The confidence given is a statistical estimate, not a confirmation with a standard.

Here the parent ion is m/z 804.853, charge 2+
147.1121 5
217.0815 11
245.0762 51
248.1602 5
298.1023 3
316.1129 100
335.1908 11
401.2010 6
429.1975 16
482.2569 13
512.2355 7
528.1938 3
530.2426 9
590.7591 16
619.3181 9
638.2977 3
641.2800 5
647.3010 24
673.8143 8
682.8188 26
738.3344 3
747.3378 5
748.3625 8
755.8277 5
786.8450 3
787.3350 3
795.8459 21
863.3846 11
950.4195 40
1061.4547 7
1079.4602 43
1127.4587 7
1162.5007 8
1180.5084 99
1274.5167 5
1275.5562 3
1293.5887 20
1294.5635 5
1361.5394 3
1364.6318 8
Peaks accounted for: y1 = 147.1121 | a2 = 217.0815 | b2 = 245.0762 | y2 = 248.1602 | b3-H2O = 298.1023 | b3 = 316.1129 | y3 = 335.1908 | a4 = 401.2010 | b4 = 429.1975 | y4 = 482.2569 | b5-H2O = 512.2355 | b5 = 530.2426 | y10++ = 590.7591 | y5 = 619.3181 | y11-H2O++ = 638.2977 | b6-H2O = 641.2800 | y11++ = 647.3010 | y12-H2O++ = 673.8143 | y12++ = 682.8188 | y13-H2O++ = 738.3344 | y13++ = 747.3378 | y6 = 748.3625 | prec-H2O++ = 795.8459 | y7 = 863.3846 | y8 = 950.4195 | y9-H2O = 1061.4547 | y9 = 1079.4602 | b10 = 1127.4587 | y10-H2O = 1162.5007 | y10 = 1180.5084 | b11 = 1274.5167 | y11 = 1293.5887 | b12 = 1361.5394 | y12 = 1364.6318
Best match: DEALTESDEHFSTK (0.99)
Modifications: none | Calculated mass: 1607.6951 Da | Matched intensity: 97% | Backbone bonds with an ion: 13 of 13

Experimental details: Sample conditions: run type: standard. Acquired with HCD fragmentation. Material: synthetic peptides.